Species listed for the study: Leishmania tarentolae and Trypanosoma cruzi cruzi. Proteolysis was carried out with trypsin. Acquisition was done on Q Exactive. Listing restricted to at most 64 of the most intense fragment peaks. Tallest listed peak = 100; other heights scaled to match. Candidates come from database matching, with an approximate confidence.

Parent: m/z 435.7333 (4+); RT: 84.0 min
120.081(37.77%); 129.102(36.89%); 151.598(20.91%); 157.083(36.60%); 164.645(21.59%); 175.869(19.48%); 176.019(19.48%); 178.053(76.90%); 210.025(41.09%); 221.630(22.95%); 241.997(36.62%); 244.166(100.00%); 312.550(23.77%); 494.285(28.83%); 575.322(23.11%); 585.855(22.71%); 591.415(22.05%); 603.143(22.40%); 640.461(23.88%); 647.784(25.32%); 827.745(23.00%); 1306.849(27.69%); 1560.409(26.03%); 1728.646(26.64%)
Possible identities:
1. RTHVLEDNTVSMIPK | 60%
Identified fragments:
- y1-H2O, 129.102
- y2, 244.166
- b4, 494.285
- y5, 575.322